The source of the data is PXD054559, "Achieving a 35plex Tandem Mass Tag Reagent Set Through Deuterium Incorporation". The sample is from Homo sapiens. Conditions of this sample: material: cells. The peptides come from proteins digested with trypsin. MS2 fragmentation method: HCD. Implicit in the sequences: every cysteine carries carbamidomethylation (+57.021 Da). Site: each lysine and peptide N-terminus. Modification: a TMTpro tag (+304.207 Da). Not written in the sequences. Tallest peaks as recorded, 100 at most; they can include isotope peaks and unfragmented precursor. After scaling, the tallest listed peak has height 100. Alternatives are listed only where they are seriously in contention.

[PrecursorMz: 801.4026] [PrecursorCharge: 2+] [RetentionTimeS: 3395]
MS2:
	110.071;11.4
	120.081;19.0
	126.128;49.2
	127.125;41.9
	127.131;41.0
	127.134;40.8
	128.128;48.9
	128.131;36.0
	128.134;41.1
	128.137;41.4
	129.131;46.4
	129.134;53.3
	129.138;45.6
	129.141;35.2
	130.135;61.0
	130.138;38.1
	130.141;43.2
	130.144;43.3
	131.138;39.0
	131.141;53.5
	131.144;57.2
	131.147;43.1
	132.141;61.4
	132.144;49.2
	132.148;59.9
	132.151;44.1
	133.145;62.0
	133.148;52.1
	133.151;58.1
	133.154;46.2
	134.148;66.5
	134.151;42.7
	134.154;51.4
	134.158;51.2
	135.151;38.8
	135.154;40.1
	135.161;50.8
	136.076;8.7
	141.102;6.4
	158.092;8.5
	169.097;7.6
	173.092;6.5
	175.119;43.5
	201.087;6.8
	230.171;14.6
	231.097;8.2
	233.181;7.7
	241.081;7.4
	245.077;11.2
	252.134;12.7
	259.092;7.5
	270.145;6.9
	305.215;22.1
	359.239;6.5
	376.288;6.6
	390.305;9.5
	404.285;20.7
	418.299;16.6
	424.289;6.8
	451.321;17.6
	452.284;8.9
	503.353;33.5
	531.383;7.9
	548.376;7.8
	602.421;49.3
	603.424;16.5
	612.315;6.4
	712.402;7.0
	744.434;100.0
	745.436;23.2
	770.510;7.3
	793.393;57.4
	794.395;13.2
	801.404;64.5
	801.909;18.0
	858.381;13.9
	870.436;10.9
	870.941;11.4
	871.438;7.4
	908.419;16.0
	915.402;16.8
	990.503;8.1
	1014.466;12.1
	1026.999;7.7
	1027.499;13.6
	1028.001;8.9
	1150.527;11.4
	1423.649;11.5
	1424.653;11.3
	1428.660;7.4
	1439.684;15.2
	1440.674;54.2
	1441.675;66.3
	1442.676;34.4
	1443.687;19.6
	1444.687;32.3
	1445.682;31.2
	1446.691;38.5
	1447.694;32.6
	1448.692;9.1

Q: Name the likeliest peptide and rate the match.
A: FCMDGVQTALR
Chance of being right: 0.90
Could also be: none close

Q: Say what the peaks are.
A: imm(F) 120.08, reporter 126.13, reporter 127.13, reporter 127.13, reporter 127.13, reporter 128.13, reporter 128.13, reporter 128.13, reporter 128.14, reporter 129.13, reporter 129.13, reporter 129.14, reporter 129.14, reporter 130.14, reporter 130.14, reporter 130.14, reporter 130.14, reporter 131.14, reporter 131.14, reporter 131.14, reporter 131.15, reporter 132.14, reporter 132.14, reporter 132.15, reporter 132.15, reporter 133.15, reporter 133.15, reporter 133.15, reporter 133.15, reporter 134.15, reporter 134.15, reporter 134.15, reporter 134.16, reporter 135.15, reporter 135.15, reporter 135.16, y1-NH3 158.09, y1 175.12, tag ion 305.22, y3 359.24, a1 424.29, b1 452.28, b2 612.32, y7 744.43, y7 iso1 745.44, precursor++ 801.40, precursor++ iso1 801.91, b4 858.38, b5 915.40, y9 990.50, b6 1014.47, y10 1150.53